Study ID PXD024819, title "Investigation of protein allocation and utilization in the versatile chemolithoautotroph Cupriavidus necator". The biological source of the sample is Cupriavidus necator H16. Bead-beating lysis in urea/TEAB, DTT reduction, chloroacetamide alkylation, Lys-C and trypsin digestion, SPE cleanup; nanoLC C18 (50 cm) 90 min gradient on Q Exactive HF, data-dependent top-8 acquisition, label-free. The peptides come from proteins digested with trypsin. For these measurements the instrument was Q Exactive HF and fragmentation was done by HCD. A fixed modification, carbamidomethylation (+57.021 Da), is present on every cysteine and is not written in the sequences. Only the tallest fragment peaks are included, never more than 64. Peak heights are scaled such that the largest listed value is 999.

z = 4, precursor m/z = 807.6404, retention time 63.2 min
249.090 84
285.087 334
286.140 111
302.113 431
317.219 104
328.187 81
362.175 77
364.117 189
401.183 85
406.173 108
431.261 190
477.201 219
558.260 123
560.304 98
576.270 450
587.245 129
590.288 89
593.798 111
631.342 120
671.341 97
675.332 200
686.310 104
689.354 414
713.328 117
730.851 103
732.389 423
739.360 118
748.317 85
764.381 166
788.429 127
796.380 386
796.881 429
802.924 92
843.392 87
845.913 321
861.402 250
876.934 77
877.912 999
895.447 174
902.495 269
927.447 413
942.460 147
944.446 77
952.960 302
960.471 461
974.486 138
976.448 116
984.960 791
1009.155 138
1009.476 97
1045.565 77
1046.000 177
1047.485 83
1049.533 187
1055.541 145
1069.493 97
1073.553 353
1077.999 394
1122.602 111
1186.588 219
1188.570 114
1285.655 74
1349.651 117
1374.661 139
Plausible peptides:
1) LVDTM[+15.9949]IVDGLWDVYNQYHM[+15.9949]GITAENVAK - 50%
2) LVDTM[+15.9949]LVDGLWDVYNQYHM[+15.9949]GITAENVAK - 50%
Precursor neutral mass: 3226.532 Da
Ion assignments for the leading candidate: 249.09 is TM[+15.9949] internal; 286.14 is DGL internal; 302.11 is WD internal; 317.22 is y3; 328.19 is b3; 362.18 is TM[+15.9949]I internal; 364.12 is DTM[+15.9949] internal; 401.18 is WDV internal; 406.17 is YNQ internal; 431.26 is y4; 477.20 is DTM[+15.9949]I internal; 558.26 is b5-H2O; 560.30 is y5; 576.27 is b5; 593.80 is y11 2+; 631.34 is y6; 671.34 is b6-H2O; 675.33 is y12 2+; 689.35 is b6; 730.85 is y13-NH3 2+; 732.39 is y7; 739.36 is y13 2+; 764.38 is y14-CH4SO 2+; 788.43 is b7; 796.38 is y14 2+; 796.88 is y14 2+ iso1; 845.91 is y15-CH4SO 2+; 877.91 is y15 2+; 895.45 is y16-CH4SO 2+; 902.50 is y9; 927.45 is y16 2+; 942.46 is b9-H2O; 952.96 is y17-CH4SO 2+; 960.47 is b9; 976.45 is y17-NH3 2+; 984.96 is y17 2+; 1045.57 is a10; 1046.00 is y18-CH4SO 2+; 1049.53 is y10; 1055.54 is b10-H2O; 1069.49 is y18-NH3 2+; 1073.55 is b10; 1078.00 is y18 2+; 1186.59 is y11; 1285.66 is y12-CH4SO; 1349.65 is y12; 1374.66 is b12